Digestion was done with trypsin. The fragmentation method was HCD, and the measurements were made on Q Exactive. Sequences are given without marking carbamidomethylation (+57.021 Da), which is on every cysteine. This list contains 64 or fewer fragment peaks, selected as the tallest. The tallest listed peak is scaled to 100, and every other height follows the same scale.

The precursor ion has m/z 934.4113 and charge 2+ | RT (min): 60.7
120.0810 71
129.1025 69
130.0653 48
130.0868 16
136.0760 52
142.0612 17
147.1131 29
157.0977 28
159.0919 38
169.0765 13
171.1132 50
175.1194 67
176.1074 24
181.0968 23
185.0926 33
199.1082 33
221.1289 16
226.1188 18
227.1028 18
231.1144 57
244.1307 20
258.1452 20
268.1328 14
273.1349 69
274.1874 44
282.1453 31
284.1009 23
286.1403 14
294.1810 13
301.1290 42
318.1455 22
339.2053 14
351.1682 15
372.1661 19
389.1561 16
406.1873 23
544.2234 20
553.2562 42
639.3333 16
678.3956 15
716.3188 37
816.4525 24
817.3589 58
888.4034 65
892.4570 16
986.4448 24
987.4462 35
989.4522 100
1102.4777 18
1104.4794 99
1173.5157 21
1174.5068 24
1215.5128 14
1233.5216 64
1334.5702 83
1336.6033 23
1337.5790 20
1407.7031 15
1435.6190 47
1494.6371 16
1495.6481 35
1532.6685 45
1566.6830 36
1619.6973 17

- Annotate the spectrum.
  120.0810 imm. F, 136.0760 imm. Y, 175.1194 y1, 389.1561 y3-NH3, 406.1873 y3, 553.2562 y4, 716.3188 y5, 888.4034 y7, 989.4522 y8, 1104.4794 y9, 1215.5128 y10-H2O, 1233.5216 y10, 1334.5702 y11, 1435.6190 y12

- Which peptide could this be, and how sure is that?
  1. MTSLTTEDTATYFCAR | 0.99

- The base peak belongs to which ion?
  What appears at m/z 989.4522 is y8, namely the last 8 residues (TATYFCAR), charge 1+.

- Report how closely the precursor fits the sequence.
  Calculated m/z: 934.4137; error: -2.5 ppm.

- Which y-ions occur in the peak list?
  y1, y3, y4, y5, y7, y8, y9, y10, y11 and y12.